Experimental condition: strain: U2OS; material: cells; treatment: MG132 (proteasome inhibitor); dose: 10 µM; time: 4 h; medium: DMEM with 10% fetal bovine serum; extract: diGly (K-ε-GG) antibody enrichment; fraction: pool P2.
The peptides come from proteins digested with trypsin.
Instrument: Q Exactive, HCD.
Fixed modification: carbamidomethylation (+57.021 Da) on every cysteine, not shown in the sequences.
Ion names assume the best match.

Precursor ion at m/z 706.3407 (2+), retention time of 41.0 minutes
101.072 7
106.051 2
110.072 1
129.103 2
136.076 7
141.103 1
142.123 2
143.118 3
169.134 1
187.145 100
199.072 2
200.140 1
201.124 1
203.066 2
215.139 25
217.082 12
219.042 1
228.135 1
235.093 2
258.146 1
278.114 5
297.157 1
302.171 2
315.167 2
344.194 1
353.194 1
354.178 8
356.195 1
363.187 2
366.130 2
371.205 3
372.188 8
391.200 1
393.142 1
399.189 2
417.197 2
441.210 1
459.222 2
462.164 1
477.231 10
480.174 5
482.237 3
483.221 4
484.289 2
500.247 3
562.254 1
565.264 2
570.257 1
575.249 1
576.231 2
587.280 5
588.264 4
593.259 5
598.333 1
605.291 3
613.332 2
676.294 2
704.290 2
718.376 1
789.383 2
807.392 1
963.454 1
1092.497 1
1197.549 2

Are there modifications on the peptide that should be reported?
Yes, it carries a diglycine remnant of ubiquitin on K9.

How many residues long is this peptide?
The peptide is 11 residues long.

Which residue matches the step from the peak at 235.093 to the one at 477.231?
Observed 242.138, residue mass 242.138, matched to lysine (K) with a diglycine remnant of ubiquitin.

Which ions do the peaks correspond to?
106.051 (y1 +S); 235.093 (y2 +E); 477.231 (y3 +K(+114.04)); 605.291 (y4 +Q); 718.376 (y5 +I); 1197.549 (y9); 215.139 (b2 +TL); 302.171 (b3 +S); 417.197 (b4 +D); 807.392 (b7 +YNI); 217.082 (y2-H2O); 459.222 (y3-H2O); 587.280 (y4-H2O); 588.264 (y4-NH3); 1092.497 (y8-H2O); 399.189 (b4-H2O); 562.254 (b5-H2O); 676.294 (b6-H2O); 789.383 (b7-H2O); 187.145 (a2); 200.140 (internal-NI-CO); 201.124 (internal-LS); 203.066 (internal-SD); 228.135 (internal-NI); 278.114 (internal-YN); 344.194 (internal-K(+114.04)E-CO); 354.178 (internal-K(+114.04)E-H2O); 356.195 (internal-NIQ); 366.130 (internal-SDY); 371.205 (internal-QK(+114.04)); 372.188 (internal-K(+114.04)E); 391.200 (internal-YNI); 393.142 (internal-DYN); 480.174 (internal-SDYN); 482.237 (internal-QK(+114.04)E-H2O); 484.289 (internal-IQK(+114.04)); 500.247 (internal-QK(+114.04)E); 598.333 (internal-NIQK(+114.04)); 613.332 (internal-IQK(+114.04)E); 101.072 (imm. Q); 136.076 (imm. Y)

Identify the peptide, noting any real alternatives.
TLSDYNIQK(+114.04)ES
How sure: almost certain
Other contenders: n/a

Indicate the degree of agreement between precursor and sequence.
The m/z calculates to 706.3386, so the error is +2.9 ppm.

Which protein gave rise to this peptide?
Ubiquitin-ribosomal protein eL40 fusion protein (UBA52, P62987), residues 55 to 65 (shared; other genes: 3).

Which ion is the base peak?
At m/z 187.145: a2, corresponding to the first 2 residues (TL), charge 1+, minus CO.

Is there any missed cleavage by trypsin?
No site was missed.